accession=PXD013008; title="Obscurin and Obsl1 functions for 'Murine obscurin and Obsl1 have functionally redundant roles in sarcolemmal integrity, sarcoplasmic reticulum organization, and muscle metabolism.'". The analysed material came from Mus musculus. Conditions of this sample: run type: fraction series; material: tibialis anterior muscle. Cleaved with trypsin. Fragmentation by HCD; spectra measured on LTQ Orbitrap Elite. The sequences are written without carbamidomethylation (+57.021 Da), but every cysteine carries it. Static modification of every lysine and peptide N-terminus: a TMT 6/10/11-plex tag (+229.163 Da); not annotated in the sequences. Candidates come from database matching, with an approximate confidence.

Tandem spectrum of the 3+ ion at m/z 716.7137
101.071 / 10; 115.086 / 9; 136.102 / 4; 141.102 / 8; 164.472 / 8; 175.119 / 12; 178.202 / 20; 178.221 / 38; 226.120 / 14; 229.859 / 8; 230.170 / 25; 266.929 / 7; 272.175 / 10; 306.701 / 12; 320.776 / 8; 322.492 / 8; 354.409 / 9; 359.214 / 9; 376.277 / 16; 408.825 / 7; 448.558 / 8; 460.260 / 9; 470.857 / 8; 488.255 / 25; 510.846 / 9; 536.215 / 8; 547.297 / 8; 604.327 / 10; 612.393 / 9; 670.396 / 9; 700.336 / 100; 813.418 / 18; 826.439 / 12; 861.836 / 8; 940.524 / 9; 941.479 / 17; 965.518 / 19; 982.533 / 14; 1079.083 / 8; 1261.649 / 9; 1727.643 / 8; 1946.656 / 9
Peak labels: y1 +R (175.119), y2 +P (272.175), y5 +ALR (612.393), y5++ (306.701), y9 (982.533), y11++ +PQ (604.327), b1 +E (359.214), b2 +E (488.255), b4 +PD (700.336), b5 +L (813.418), b6 +Q (941.479), y9-NH3 (965.518), y10-NH3++ (547.297), a2 (460.260), int QP (226.120), imm Q (101.071), intact tag (230.170)
Matches: {"EEPDLQPQPASDALRPR": 0.99}
Elemental formula: C89[13C]4H151N26[15N]O31; Theoretical neutral mass: 2147.1174 Da; Error: +0.9 ppm; Matched intensity: 56%; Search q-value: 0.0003; Stretches of unproven order: P3-D4, P7-Q8, P9-D12, A13-R15